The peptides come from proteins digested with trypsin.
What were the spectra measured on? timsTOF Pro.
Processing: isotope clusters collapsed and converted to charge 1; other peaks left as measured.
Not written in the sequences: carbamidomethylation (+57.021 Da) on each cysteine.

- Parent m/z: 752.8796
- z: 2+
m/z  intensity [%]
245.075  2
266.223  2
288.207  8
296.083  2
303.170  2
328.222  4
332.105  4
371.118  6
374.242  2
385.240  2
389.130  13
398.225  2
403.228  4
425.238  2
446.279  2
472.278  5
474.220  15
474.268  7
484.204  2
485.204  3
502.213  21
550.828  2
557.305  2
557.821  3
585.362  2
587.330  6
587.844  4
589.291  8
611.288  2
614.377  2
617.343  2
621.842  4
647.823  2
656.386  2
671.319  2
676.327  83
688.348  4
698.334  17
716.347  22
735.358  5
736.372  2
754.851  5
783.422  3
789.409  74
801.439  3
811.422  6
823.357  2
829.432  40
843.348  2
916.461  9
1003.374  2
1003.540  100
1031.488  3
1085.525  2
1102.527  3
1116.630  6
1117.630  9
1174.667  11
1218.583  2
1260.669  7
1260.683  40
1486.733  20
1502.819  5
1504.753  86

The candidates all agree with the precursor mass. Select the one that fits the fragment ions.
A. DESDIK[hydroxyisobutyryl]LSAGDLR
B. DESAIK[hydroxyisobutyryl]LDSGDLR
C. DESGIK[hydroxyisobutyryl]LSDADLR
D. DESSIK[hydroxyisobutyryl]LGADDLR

C, sequence DESGIK[hydroxyisobutyryl]LSDADLR. How many b and y ions does each candidate match? 7 for A, 7 for B, 19 for C and 9 for D.

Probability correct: 90%
Peaks accounted for:
245.08 b2
288.21 y2
328.22 internal IK[hydroxyisobutyryl]
332.11 b3
371.12 b4-H2O
389.13 b4
403.23 y3
472.28 internal SGIK[hydroxyisobutyryl]
474.22 a5
474.27 y4
484.20 b5-H2O
502.21 b5
587.33 y10²⁺
589.29 y5
621.84 y11-H2O²⁺
676.33 y6
688.35 a6
698.33 b6-H2O
716.35 b6
789.41 y7
801.44 a7
811.42 b7-H2O
829.43 b7
916.46 b8
1003.54 y8
1031.49 b9
1102.53 b10
1116.63 y9
1117.63 y9 iso1
1260.68 y11
1504.75 precursor